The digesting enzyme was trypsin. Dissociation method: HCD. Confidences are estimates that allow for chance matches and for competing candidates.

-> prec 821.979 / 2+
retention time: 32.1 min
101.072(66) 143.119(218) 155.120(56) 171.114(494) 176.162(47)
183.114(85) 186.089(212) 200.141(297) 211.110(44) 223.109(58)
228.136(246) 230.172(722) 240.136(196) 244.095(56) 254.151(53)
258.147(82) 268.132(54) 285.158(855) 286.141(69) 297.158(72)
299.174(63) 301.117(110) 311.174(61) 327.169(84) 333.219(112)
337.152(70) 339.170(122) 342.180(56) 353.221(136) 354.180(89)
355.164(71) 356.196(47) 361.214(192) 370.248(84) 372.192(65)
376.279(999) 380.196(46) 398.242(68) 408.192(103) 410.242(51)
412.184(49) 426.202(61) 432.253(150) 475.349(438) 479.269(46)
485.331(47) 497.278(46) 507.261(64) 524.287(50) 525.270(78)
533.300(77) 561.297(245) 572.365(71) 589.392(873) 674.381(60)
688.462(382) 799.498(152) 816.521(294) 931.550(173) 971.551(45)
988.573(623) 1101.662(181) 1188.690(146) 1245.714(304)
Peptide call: VANLGSLGDQVNVK[TMT6plex], probability 99%
Elemental formula: C68[13C]4H124N19[15N]O23
Calculated monoisotopic mass: 1641.9253 Da
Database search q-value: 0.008
Precursor neutral mass: 1641.943 Da
Order not shown by the fragments: V1-A2
Ion assignments:
y1 +K[TMT6plex]: 376.28
y2 +V: 475.35
y3 +N: 589.39
y4 +V: 688.46
y5 +Q: 816.52
y6 +D: 931.55
y7 +G: 988.57
y8 +L: 1101.66
y9 +S: 1188.69
y10 +G: 1245.71
b2 +VA: 171.11
b3 +N: 285.16
b4 +L: 398.24
y3-17: 572.37
y5-17: 799.50
y7-17: 971.55
b3-17: 268.13
b6-18: 524.29
b6-17: 525.27
a2: 143.12
a4: 370.25
internal AN: 186.09
internal NL-28: 200.14
internal NL: 228.14
internal LGS-18: 240.14
internal DQ: 244.10
internal LGS: 258.15
internal LGD: 286.14
internal ANL: 299.17
internal GDQ: 301.12
internal QVN: 342.18
internal ANLG: 356.20
internal NLGS: 372.19
Q immonium: 101.07
tag ion: 230.17